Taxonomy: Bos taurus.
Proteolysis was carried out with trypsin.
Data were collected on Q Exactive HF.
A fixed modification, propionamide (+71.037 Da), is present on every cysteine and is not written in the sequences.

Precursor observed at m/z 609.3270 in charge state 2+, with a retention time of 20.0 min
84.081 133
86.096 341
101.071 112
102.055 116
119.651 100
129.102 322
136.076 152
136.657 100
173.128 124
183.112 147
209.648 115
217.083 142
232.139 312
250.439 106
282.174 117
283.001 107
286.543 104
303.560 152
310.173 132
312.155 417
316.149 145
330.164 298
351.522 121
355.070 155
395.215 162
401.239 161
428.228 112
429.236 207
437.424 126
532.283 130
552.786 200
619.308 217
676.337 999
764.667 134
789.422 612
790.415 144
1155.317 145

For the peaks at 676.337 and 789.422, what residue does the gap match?
With a residue mass of 113.084, leucine or isoleucine (L/I) matches the gap of 113.085.

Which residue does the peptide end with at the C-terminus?
Arginine, symbol R.

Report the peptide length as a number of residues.
The peptide is 12 residues long.

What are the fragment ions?
  676.337 y7
  789.422 y8
  312.155 b3-H2O
  86.096 L/I immonium
  232.139 y2
  330.164 b3
  429.236 b4
  552.786 y11 2+
  395.215 y8 2+
  401.239 a4
  183.112 b2-H2O
  316.149 int(SEV)
  217.083 int(SE)
  84.081 K-NH3 immonium
  532.283 y5
  173.128 a2
  102.055 E immonium

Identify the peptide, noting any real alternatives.
LSEVIGSGKDGR
Reliability: 99%
Other possibilities: none

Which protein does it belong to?
Lipoamide acyltransferase component of branched-chain alpha-keto acid dehydrogenase complex, mitochondrial (DBT, P11181), residues 188 to 199.

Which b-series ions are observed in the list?
b3 and b4.